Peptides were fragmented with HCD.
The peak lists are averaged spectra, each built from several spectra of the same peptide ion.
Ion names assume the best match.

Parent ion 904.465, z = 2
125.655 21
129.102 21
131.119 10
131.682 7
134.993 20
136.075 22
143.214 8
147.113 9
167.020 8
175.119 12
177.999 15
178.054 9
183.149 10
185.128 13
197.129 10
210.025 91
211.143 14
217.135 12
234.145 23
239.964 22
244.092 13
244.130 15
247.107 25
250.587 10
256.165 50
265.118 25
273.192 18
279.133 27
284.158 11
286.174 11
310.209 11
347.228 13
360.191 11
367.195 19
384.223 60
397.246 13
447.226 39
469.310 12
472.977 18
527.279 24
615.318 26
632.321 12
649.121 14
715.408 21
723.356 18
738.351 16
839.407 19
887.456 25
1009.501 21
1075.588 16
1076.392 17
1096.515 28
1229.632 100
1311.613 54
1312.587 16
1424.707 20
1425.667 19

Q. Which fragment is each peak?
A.
mz,ion
147.113,y1+ +K
234.145,y2+ +S
347.228,y3+ +L
723.356,y6+ +C(cam)AL(diox)
1009.501,y9+ +GQT
1096.515,y10+ +S
1311.613,y12+ +SQ
1424.707,y13+ +I
256.165,b3+ +AAL
384.223,b4+ +Q
129.102,y1-H2O+
367.195,b4-NH3+
839.407,b9-NH3+

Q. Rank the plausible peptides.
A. AALQISQSGQTC(cam)AL(diox)LSK
Match confidence: 99%

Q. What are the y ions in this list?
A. y1, y2, y3, y6, y9, y10, y12 and y13.

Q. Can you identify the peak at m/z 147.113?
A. The m/z 147.113 peak is y1+, meaning the last residue (K), charge 1+.

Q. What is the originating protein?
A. Succinate dehydrogenase flavoprotein subunit (sdhA, P0AC41), residues 22 to 38.

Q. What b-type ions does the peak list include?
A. b3 and b4.